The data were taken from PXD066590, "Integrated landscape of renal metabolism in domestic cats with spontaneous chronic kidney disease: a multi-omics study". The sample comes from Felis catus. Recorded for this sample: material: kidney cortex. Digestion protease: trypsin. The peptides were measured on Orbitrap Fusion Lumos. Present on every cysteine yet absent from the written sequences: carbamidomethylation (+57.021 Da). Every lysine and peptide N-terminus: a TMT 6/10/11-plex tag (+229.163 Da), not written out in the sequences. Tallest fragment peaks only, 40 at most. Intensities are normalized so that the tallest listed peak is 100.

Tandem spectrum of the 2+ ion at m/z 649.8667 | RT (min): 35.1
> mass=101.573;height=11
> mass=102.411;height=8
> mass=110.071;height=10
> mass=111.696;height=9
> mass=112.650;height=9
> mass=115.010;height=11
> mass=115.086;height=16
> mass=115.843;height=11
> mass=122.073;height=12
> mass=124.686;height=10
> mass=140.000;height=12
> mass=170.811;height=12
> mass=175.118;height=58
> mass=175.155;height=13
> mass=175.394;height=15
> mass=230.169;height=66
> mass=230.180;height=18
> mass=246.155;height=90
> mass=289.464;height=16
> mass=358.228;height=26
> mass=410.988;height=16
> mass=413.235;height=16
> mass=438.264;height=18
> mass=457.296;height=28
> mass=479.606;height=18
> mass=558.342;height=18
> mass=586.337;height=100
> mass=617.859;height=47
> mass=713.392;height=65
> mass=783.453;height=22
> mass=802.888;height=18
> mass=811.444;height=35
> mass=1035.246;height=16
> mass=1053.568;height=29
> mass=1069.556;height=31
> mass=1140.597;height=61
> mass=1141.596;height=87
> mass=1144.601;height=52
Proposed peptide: GAVEPQLEAR - 99%
PTMs: only the fixed ones
Monoisotopic mass: 1297.7193 Da
Precursor mass error: -0.4 ppm
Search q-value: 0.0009
Protein's organism: Felis catus
Measured neutral mass: 1297.719 Da
Assigned peaks:
* 175.118 = y1
* 246.155 = y2
* 713.392 = y6
* 358.228 = b2
* 457.296 = b3
* 586.337 = b4
* 811.444 = b6
* 1053.568 = b8
* 558.342 = a4
* 783.453 = a6
* 230.169 = intact tag